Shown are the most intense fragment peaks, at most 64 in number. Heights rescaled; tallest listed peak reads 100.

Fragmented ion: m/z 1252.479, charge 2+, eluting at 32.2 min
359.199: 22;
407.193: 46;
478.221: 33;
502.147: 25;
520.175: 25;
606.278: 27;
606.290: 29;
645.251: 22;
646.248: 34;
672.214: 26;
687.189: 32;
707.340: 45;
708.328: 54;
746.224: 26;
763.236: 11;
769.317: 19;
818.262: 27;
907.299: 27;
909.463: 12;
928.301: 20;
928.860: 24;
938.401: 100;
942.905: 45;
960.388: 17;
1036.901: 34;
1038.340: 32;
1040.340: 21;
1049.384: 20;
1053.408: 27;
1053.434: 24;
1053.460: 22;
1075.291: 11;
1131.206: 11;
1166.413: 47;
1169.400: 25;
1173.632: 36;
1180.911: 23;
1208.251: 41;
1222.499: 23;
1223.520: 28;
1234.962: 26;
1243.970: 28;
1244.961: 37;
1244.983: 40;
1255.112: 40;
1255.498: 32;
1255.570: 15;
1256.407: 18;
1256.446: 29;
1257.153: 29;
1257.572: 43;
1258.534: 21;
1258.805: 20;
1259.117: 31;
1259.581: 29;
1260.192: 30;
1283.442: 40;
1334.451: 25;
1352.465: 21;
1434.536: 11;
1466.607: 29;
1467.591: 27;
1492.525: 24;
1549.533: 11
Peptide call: NADMSEDM(ox)QQDAVDC(cam)ATQAMEK
Match probability: 95%
Not ruled out: none close
Elemental formula: C95H154N28O43S4 | Explained intensity: 33% | Bonds covered: 13 of 21 | Measured neutral mass: 2502.943 Da
Labelled peaks: y8 (938.40), b10 (1166.41), y3 (407.19), y6 (707.34), y18 2+ (1036.90), y4 (478.22), b9 (1038.34), y5 (606.29), y13 (1466.61), y11 (1223.52), precursor-NH3 2+ (1243.97), b7-NH3 (746.22), b12-H2O (1334.45), y16 2+ (928.86), y9 (1053.43), b12 (1352.47), b7 (763.24), b14-NH3 (1549.53), b13-NH3 (1434.54)

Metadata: Conditions of this sample: organism: Macaca fascicularis; material: sperm. Digestion: trypsin. The measurements were made on timsTOF Pro.